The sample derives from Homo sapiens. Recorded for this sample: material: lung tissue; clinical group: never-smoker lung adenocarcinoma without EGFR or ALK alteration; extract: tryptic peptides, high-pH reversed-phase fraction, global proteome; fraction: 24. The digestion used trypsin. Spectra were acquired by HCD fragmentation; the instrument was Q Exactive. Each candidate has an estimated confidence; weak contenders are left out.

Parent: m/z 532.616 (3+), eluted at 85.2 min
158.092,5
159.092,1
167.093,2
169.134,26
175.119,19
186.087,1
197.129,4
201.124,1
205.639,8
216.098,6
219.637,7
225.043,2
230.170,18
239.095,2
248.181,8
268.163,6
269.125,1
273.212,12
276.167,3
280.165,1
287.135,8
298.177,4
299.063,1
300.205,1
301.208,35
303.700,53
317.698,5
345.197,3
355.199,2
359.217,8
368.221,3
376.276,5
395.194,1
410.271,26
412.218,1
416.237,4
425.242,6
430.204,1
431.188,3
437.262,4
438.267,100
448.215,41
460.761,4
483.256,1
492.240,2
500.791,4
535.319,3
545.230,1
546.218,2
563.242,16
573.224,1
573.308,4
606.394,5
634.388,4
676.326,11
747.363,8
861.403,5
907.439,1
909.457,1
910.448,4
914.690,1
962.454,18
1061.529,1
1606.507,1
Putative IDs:
1. (+229.16)-AHPVTNAIDGSER [0.99]
Bond coverage: 10 of 12
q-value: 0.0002
Protein match: Laminin subunit alpha-3 (LAMA3, Q16787)
Residues the ladder does not order: G10-E12
Assigned peaks: 158.092 is y1-NH3 | 169.134 is internal PV-CO | 175.119 is y1 | 186.087 is internal NA | 197.129 is internal PV | 201.124 is internal VT | 216.098 is y4-NH3(2+) | 219.637 is b2(2+) | 230.170 is intact tag | 268.163 is b3(2+) | 273.212 is a1 | 280.165 is internal PVT-H2O | 287.135 is y2-NH3 | 298.177 is internal PVT | 301.208 is b1 | 317.698 is b4(2+) | 359.217 is b5-H2O(2+) | 368.221 is b5(2+) | 410.271 is a2 | 412.218 is internal PVTN | 416.237 is b6-H2O(2+) | 425.242 is b6(2+) | 430.204 is y4-H2O | 431.188 is y4-NH3 | 438.267 is b2 | 448.215 is y4 | 460.761 is b7(2+) | 483.256 is internal PVTNA | 535.319 is b3 | 545.230 is y5-H2O | 546.218 is y5-NH3 | 563.242 is y5 | 606.394 is a4 | 634.388 is b4 | 676.326 is y6 | 747.363 is y7 | 861.403 is y8 | 962.454 is y9 | 1061.529 is y10